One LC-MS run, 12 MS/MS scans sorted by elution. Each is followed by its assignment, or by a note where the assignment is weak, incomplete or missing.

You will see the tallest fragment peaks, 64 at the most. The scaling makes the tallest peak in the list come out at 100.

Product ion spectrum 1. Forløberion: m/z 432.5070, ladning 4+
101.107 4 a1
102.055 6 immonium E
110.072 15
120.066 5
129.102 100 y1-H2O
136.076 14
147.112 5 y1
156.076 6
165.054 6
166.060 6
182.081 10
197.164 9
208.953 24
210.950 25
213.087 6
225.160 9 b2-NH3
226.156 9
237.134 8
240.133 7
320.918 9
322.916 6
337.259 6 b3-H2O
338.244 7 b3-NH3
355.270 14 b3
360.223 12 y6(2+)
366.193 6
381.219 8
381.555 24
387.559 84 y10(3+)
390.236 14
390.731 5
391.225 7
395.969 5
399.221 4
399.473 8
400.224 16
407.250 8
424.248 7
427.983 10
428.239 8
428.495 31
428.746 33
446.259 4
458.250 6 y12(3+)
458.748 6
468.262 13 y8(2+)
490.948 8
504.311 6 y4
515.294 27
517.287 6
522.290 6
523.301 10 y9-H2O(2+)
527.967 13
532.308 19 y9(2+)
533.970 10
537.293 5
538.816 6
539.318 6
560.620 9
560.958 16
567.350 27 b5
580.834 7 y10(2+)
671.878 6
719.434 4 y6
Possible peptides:
1) KLIPDPKSESKQKTK (prob. 0.99)
Precursor mass error: +0.0 ppm
Explained intensity: 41%
Cleavages seen: 7 of 14
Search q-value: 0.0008
Order not shown by the fragments: K1-I3, P4-D5, S8-E9, S10-K11, Q12-T14

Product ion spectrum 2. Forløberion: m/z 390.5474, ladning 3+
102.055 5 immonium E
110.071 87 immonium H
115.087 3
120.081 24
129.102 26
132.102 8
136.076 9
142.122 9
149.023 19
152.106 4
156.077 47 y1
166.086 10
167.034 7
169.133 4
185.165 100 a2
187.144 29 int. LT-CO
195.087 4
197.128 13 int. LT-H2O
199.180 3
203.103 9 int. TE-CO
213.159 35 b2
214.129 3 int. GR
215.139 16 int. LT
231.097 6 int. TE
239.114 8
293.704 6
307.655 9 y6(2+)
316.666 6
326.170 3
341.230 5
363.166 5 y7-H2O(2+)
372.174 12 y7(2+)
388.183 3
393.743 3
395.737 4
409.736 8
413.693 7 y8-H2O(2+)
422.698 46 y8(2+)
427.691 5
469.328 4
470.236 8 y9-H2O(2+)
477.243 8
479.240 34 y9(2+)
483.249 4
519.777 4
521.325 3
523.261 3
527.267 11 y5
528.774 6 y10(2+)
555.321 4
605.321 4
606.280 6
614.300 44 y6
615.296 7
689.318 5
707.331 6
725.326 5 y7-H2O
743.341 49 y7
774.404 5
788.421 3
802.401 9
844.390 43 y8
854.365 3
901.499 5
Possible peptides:
1) IVLTESGRSAH (prob. 0.99)
Precursor mass error: +0.3 ppm
Explained intensity: 70%
Cleavages seen: 7 of 10
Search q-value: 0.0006
Order not shown by the fragments: G7-A10

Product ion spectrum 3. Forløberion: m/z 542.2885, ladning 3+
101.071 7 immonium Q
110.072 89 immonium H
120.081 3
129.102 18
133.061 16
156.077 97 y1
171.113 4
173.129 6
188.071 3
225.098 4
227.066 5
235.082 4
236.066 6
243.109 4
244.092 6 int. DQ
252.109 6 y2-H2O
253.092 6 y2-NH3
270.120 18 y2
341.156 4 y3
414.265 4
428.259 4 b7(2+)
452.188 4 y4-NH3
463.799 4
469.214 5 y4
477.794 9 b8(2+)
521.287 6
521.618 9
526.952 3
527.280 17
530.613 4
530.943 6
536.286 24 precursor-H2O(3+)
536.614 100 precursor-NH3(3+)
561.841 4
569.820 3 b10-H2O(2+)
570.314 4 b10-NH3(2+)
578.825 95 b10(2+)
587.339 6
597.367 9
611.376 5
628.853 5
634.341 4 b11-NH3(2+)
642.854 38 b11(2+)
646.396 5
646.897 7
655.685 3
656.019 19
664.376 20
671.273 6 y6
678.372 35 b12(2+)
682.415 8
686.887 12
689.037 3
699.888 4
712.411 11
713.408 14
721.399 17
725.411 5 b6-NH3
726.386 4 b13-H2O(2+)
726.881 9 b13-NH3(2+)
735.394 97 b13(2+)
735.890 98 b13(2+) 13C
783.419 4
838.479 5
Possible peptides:
1) RSRITQLVSDQANH (prob. 0.90)
Precursor mass error: -0.3 ppm
Explained intensity: 73%
Cleavages seen: 6 of 13
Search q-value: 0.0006
Order not shown by the fragments: R1-L7, S9-D10

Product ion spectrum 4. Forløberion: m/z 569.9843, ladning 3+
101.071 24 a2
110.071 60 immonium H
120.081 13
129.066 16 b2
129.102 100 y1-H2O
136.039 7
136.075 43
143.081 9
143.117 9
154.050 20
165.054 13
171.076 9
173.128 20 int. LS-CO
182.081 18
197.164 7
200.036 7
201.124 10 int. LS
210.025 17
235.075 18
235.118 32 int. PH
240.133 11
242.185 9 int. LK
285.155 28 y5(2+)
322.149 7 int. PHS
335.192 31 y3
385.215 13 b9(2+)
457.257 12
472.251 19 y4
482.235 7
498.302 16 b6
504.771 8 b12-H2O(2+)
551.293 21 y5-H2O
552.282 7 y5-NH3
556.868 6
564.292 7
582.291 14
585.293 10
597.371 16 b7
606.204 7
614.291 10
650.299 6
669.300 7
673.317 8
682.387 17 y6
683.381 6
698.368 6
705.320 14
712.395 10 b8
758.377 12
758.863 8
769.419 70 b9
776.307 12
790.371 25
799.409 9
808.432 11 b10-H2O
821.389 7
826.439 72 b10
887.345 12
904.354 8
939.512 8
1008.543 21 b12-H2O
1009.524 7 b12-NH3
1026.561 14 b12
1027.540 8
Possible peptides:
1) GALKGAVDGGLSIPHSTK (prob. 0.99)
Precursor mass error: -0.3 ppm
Explained intensity: 60%
Cleavages seen: 10 of 17
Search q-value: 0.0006
Order not shown by the fragments: G1-A2, L3-A6, L11-S12, S16-K18

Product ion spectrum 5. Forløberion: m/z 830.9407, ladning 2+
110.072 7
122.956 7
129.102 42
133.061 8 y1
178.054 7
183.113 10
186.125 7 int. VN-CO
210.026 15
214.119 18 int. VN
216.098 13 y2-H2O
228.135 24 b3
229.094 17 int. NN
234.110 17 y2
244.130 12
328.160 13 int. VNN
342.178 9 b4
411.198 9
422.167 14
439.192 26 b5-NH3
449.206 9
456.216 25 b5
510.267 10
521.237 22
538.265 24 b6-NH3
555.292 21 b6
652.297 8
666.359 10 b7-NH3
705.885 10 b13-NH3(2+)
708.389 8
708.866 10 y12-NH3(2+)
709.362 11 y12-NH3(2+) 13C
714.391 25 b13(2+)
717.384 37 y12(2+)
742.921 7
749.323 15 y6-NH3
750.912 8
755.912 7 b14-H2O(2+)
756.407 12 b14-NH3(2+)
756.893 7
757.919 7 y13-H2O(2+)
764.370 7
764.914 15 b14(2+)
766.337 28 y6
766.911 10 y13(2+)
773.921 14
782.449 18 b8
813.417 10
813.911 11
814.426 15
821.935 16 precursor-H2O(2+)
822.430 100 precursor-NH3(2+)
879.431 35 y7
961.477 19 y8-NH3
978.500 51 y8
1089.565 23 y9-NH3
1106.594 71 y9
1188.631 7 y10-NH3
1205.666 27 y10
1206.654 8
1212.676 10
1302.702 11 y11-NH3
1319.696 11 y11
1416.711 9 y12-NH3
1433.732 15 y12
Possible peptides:
1) GAVNNVKVIRDFNTN (prob. 0.99)
Precursor mass error: -1.5 ppm
Explained intensity: 75%
Cleavages seen: 10 of 14
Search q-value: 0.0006
Order not shown by the fragments: G1-A2, R10-N13

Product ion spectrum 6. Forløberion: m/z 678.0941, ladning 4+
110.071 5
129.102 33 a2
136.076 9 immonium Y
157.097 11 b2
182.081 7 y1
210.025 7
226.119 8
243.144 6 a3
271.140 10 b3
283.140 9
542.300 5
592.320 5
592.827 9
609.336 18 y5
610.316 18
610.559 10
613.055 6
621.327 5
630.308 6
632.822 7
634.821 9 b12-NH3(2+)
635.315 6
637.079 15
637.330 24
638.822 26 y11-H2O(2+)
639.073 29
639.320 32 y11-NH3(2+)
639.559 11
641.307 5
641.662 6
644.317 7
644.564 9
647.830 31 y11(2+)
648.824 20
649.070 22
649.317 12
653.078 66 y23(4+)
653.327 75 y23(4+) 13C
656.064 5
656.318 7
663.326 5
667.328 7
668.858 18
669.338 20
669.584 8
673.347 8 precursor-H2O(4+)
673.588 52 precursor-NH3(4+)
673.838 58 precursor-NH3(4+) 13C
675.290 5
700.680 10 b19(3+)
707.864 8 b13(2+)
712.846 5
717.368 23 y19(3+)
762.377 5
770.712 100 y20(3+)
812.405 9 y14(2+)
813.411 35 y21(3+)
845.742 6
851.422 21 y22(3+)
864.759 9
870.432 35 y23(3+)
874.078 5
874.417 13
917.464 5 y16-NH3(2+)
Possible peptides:
1) VGNKC[Carbamidomethyl]DLAARTVESRQAQDLARSY isolated at M+1 (prob. 0.90)
Explained intensity: 65%
Cleavages seen: 9 of 23
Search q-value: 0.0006
Order not shown by the fragments: D6-R10, T11-E13, S14-D19, L20-S23

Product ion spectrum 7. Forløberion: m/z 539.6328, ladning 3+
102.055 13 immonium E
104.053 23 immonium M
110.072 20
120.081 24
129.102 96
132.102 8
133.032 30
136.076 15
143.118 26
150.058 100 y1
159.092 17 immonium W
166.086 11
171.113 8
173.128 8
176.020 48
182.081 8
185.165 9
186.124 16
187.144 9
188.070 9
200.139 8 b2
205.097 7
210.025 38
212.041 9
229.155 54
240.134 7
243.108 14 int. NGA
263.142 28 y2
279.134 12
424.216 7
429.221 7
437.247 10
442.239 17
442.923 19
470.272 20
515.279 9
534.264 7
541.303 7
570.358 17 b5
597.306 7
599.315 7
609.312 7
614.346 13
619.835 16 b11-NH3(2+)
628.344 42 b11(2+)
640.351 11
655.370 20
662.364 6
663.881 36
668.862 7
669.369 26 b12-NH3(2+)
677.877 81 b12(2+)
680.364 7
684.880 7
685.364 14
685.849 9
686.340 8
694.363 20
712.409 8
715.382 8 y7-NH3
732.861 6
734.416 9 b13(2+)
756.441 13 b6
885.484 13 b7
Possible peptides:
1) KAKELWEKNGAVIM (prob. 0.99)
Precursor mass error: +0.6 ppm
Explained intensity: 36%
Cleavages seen: 7 of 13
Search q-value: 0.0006
Order not shown by the fragments: K1-A2, K3-L5, K8-A11

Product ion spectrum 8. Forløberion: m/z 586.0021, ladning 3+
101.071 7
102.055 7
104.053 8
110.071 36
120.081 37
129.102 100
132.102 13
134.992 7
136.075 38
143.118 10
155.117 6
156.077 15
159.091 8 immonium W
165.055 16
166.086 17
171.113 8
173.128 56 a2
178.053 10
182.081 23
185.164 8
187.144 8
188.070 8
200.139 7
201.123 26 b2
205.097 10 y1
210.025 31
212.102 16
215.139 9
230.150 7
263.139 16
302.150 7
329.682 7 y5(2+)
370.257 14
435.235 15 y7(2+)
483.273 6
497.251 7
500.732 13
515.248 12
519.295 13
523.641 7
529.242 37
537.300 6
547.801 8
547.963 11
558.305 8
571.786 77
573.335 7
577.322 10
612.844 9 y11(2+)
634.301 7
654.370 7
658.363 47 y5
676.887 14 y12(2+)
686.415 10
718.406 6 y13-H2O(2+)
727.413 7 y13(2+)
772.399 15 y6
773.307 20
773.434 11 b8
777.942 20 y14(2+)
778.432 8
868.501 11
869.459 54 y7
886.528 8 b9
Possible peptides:
1) SITTKGGKIPNPIRSW isolated at M+1 (prob. 0.99)
Explained intensity: 29%
Cleavages seen: 9 of 15
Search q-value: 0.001
Order not shown by the fragments: S1-I2, G6-K8, P12-S15

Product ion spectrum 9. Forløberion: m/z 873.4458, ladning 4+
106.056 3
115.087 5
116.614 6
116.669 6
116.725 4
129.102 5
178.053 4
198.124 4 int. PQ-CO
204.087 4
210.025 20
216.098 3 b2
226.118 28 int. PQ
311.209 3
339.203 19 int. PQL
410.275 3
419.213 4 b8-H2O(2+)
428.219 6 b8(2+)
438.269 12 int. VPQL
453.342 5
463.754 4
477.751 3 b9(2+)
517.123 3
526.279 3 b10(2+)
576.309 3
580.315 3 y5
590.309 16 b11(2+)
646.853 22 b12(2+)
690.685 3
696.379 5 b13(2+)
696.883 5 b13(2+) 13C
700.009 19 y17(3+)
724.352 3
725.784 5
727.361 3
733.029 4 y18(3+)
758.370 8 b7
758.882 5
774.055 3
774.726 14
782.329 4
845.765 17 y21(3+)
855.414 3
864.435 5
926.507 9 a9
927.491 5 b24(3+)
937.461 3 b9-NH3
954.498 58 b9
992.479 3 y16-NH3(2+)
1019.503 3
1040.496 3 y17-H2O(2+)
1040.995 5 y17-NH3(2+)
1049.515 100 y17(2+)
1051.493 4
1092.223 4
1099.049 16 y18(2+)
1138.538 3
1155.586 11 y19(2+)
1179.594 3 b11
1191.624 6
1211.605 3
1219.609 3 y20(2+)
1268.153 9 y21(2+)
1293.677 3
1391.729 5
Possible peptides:
1) SQEGRSLPVPQLVPETEDEKKRFEEGKGRY isolated at M+2 (prob. 0.90)
Explained intensity: 72%
Cleavages seen: 10 of 29
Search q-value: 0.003
Order not shown by the fragments: S1-Q2, E3-L7, P14-E24, G26-Y30

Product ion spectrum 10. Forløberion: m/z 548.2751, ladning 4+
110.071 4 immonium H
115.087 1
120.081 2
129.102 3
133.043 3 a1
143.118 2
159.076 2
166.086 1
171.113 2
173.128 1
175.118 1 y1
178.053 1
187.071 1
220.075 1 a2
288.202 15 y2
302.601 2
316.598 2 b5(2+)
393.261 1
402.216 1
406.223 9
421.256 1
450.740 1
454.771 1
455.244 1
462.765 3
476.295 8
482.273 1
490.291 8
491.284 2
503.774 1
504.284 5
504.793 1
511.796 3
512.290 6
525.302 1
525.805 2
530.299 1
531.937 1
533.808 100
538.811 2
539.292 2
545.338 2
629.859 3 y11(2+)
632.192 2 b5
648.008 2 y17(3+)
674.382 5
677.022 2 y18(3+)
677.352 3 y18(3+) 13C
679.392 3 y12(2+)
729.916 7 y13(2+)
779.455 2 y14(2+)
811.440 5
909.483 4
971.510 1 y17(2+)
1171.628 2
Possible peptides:
1) C[Carbamidomethyl]SC[Carbamidomethyl]SHVTVVDRAVTITDLR isolated at M+1 (prob. 0.99)
Explained intensity: 21%
Cleavages seen: 8 of 18
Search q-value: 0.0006
Order not shown by the fragments: C3-H5, V9-D17

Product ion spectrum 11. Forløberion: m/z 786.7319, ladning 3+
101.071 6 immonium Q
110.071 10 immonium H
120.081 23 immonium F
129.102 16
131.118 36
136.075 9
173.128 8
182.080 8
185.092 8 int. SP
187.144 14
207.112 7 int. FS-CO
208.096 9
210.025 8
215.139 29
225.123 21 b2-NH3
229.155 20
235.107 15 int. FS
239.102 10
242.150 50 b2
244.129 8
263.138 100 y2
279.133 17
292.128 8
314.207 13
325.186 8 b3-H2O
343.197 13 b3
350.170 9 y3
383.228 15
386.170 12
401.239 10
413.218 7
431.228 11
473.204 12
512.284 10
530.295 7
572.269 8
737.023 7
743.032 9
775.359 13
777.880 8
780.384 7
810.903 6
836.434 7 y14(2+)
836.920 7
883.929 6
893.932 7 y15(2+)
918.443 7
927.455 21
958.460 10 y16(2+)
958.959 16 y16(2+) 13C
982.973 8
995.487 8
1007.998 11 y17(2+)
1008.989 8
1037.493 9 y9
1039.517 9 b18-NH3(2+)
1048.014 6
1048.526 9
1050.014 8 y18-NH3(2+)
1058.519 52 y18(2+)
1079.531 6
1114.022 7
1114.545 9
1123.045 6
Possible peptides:
1) IQTVEDLHERVPEKADFSPF isolated at M+1 (prob. 0.90)
Explained intensity: 46%
Cleavages seen: 8 of 19
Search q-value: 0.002
Order not shown by the fragments: I1-Q2, L7-V11, P12-F17, P19-F20

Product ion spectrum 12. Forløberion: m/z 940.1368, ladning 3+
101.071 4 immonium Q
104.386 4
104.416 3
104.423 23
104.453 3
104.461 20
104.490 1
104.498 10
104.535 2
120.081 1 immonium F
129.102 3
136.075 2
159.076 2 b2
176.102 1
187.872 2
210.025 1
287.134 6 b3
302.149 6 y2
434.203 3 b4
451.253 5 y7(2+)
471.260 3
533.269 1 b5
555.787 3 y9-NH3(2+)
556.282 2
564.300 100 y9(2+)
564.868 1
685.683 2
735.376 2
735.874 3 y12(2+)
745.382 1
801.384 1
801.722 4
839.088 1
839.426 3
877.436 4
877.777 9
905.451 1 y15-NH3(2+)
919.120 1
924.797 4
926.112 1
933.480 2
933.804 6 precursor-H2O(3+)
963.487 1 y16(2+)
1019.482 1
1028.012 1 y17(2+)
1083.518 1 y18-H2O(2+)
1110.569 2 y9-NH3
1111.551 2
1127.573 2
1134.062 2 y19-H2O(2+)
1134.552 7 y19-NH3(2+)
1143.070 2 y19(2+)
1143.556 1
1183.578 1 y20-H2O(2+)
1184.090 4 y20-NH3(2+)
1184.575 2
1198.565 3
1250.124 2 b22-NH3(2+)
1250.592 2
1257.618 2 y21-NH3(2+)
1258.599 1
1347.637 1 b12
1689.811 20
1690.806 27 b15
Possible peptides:
1) TGQFVTEEVAREQ[Deamidated]VDPERSSRLPW isolated at M+1 (prob. 0.45)
2) TGQFVTEEVAREQVDPERSSRLPW isolated at M+2 (prob. 0.45)
The 1 Da shift has two readings: isotope or deamidation.

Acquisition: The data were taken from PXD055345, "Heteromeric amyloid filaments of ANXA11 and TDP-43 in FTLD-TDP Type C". Sample source (organism): Homo sapiens. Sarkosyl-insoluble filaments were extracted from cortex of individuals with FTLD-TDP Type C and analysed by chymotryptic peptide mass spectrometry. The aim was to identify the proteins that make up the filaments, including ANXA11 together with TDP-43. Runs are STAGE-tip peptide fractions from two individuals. Sample conditions: material: prefrontal cortex, sarkosyl-insoluble filament extract; clinical group: FTLD-TDP type C; extract: sarkosyl-insoluble, chymotrypsin digest; fraction: 4. Protein cleavage by chymotrypsin. Acquired on Q Exactive Plus with HCD.